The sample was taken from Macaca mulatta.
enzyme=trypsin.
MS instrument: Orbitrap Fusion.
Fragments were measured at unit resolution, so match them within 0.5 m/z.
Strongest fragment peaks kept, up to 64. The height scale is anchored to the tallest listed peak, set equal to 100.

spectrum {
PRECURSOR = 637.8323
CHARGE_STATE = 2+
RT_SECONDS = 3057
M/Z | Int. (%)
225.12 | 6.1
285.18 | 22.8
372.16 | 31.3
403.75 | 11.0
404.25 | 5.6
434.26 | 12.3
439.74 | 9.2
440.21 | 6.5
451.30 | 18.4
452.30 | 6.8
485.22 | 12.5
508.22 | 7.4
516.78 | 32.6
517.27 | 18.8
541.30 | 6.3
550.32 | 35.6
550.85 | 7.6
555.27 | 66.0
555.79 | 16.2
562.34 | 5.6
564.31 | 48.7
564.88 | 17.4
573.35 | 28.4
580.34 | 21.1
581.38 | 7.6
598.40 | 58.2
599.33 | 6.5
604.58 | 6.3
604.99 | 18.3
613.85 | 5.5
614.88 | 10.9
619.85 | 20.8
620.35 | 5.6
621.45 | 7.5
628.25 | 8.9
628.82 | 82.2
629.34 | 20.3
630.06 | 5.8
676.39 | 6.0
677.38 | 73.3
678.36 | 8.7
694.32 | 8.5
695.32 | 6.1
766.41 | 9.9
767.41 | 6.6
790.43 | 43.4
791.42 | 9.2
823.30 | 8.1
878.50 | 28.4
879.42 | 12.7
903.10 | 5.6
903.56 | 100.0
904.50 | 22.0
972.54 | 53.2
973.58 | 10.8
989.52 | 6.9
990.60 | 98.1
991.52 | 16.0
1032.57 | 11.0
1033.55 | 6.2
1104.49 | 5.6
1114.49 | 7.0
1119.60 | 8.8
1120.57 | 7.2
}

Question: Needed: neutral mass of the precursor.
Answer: Evaluating 2 × (m/z − 1.00728) gives 1273.650 Da.

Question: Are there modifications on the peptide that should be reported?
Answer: Yes, a TMTpro tag on the N-terminus.

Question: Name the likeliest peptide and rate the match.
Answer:
1. (+304.21)-EQDLLSHE (confidence 0.99)

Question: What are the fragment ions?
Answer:
285.18: y2
372.16: y3
434.26: b1
485.22: y4
562.34: b2
564.31: b7++
580.34: y5-H2O
581.38: y5-H2O isotope
598.40: y5
599.33: y5 isotope
628.82: prec-H2O++
677.38: b3
678.36: b3 isotope
790.43: b4
791.42: b4 isotope
903.56: b5
904.50: b5 isotope
972.54: b6-H2O
990.60: b6
991.52: b6 isotope

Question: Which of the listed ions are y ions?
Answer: y2, y3, y4 and y5.